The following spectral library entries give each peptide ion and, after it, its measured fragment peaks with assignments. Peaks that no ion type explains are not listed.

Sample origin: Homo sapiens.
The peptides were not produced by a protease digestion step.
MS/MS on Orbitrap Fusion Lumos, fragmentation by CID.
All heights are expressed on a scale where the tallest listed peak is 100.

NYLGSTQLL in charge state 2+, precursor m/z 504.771
245.19 ... 33 (y2)
250.12 ... 14 (a2)
278.11 ... 13 (b2)
373.24 ... 12 (y3)
391.20 ... 34 (b3)
448.22 ... 11 (b4)
474.29 ... 90 (y4)
517.24 ... 12 (b5-H2O)
535.25 ... 77 (b5)
618.34 ... 35 (y6)
636.30 ... 9 (b6)
731.43 ... 15 (y7)
746.35 ... 9 (b7-H2O)
764.36 ... 55 (b7)
860.42 ... 18 (b8-NH3)
877.44 ... 100 (b8)
Match confidence: 99%

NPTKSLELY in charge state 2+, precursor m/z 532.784
182.08 ... 46 (y1)
195.08 ... 31 (b2-NH3)
212.10 ... 19 (b2)
295.16 ... 45 (y2)
433.24 ... 25 (b8-H2O++)
442.25 ... 58 (b8++)
475.77 ... 46 (y8++)
641.36 ... 17 (b6)
752.42 ... 38 (y6)
835.45 ... 41 (y7-H2O)
853.47 ... 35 (y7)
866.46 ... 36 (b8-NH3)
883.49 ... 100 (b8)
Match confidence: 99%

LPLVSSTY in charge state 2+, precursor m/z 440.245
136.08 ... 10 (imm Y)
182.08 ... 41 (y1)
370.16 ... 14 (y3)
423.30 ... 40 (b4)
457.19 ... 23 (y4)
510.33 ... 16 (b5)
597.36 ... 4 (b6)
680.40 ... 24 (b7-H2O)
698.41 ... 100 (b7)
Match confidence: 98%

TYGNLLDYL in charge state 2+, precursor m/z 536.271
295.16 ... 49 (y2)
392.18 ... 27 (y3-H2O)
410.19 ... 79 (y3)
436.18 ... 7 (b4)
505.26 ... 37 (y4-H2O)
549.27 ... 51 (b5)
636.35 ... 7 (y5)
645.33 ... 10 (b6-NH3)
662.35 ... 100 (b6)
777.38 ... 41 (b7)
923.42 ... 22 (b8-NH3)
940.44 ... 67 (b8)
Match confidence: 99%